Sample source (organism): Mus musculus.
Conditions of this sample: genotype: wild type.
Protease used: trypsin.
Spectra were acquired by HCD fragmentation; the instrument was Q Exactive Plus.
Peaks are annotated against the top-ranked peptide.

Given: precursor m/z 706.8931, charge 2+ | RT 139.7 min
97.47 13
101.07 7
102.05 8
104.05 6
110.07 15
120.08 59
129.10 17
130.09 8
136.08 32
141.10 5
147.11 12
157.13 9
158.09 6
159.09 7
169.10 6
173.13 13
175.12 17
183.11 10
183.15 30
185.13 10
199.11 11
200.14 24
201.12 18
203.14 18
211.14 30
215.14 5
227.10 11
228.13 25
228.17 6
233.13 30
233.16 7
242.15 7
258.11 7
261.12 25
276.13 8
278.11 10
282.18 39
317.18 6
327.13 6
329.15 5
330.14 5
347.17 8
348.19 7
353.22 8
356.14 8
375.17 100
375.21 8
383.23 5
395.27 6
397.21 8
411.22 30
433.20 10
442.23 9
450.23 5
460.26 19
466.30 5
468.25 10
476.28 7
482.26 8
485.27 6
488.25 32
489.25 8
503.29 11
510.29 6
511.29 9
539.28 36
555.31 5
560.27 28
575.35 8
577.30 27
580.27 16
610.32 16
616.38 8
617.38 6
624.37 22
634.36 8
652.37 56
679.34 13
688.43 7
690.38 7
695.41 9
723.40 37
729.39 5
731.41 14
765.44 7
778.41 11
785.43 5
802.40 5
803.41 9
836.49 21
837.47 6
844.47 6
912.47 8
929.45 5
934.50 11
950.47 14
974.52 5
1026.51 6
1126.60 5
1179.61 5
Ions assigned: E immonium 102.05 | Y immonium 136.08 | a2 157.13 | b2 185.13 | y2 203.14 | internal GAL 242.15 | internal AEG 258.11 | b3 282.18 | y3 317.18 | internal AEGA 329.15 | internal APLA 353.22 | internal PYN 375.17 | b4 395.27 | internal PLAE 411.22 | b5 466.30 | internal PLAEG 468.25 | internal LPYN 488.25 | internal PLAEGA 539.28 | y5-NH3 560.27 | y5 577.30 | a7 624.37 | b7-H2O 634.36 | b7 652.37 | y6 690.38 | a8 695.41 | b8 723.40 | b9 836.49
Sequences that fit: {"IAPLAEGALPYNLA": "99%"}
Elemental formula: C66H105N15O19; Error: +0.4 ppm; Explained intensity: 42%; Backbone bonds with an ion: 9 of 13; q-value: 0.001; Source protein: Electrogenic aspartate/glutamate antiporter SLC25A12, mitochondrial (Slc25a12, Q8BH59); Protein's organism: Mus musculus; Specificity: one end was not made by the enzyme